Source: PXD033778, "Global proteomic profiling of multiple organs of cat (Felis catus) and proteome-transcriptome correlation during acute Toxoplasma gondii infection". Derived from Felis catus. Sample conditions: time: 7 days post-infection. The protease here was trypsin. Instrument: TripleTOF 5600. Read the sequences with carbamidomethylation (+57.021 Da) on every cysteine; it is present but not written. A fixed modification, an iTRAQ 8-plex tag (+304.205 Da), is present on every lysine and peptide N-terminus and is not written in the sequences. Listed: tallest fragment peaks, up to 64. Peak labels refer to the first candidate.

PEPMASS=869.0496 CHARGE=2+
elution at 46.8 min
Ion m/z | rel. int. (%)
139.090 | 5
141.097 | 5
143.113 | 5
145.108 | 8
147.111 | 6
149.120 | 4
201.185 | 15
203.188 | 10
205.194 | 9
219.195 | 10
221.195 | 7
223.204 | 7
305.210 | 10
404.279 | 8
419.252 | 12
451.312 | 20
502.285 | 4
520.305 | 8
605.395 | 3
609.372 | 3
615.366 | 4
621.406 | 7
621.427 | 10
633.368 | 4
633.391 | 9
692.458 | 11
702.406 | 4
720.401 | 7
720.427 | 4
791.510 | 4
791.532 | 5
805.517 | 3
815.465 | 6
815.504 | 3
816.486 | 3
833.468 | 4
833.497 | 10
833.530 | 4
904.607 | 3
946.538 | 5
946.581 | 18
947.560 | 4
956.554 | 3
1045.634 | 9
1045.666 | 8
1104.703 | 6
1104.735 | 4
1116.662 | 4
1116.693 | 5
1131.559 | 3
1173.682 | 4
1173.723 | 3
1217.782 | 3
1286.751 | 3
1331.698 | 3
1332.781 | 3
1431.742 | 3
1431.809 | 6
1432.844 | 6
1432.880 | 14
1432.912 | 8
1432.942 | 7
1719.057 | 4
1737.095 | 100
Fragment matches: y1 +K (451.312) | y3 +GL (621.427) | y4 +A (692.458) | y5 +V (791.532) | y6 +L (904.607) | y8 +SL (1104.735) | b1 +N (419.252) | b2 +T (520.305) | b3 +I (633.391) | b4 +S (720.427) | b5 +L (833.497) | b6 +L (946.581) | b7 +V (1045.666) | b8 +A (1116.693) | b9 +G (1173.723) | b2-H2O (502.285) | b3-H2O (615.366) | b4-H2O (702.406) | b5-H2O (815.504) | b5-NH3 (816.486) | a3 (605.395) | a5 (805.517)
Assignment: NTISLLVAGLK, 99%
Modified residues: only the fixed ones | Monoisotopic mass: 1736.1021 Da | Explained intensity: 31% | Backbone bonds with an ion: 10 of 10 | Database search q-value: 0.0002 | Protein: AAA+ ATPase domain-containing protein (DYNC1H1, A0ABI7XU61) | Location: 799-809 | Species: Felis catus | Precursor neutral mass: 1736.085 Da